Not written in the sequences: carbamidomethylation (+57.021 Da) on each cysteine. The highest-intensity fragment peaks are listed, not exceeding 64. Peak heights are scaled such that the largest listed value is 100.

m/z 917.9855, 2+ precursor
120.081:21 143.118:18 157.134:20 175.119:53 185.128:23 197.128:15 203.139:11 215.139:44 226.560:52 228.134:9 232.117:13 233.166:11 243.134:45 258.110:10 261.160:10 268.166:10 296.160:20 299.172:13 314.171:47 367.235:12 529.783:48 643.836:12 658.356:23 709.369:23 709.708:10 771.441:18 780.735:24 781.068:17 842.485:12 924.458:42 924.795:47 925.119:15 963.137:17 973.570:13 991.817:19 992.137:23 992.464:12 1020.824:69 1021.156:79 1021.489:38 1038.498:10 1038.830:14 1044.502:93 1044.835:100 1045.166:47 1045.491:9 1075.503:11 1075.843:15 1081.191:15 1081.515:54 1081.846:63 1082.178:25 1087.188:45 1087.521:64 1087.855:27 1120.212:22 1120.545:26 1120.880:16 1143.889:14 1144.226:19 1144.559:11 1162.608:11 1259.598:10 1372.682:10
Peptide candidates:
  AIEQAGYEPGKDIFIAL (0.65)
Neutral mass: 1833.956 Da
Assignments: 203.139 is y2 | 973.570 is y9 | 185.128 is b2 | 314.171 is b3 | 1144.559 is b11 | 1259.598 is b12 | 1372.682 is b13 | 296.160 is b3-H2O | 157.134 is a2 | 120.081 is imm. F

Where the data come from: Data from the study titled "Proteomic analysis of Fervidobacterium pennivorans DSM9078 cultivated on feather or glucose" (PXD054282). Source organism: Fervidobacterium pennivorans DSM 9078. Sample details: strain: DSM 9078; genome: CP003260. Peptides were produced with trypsin as the protease. Instrument | Orbitrap Exploris 480.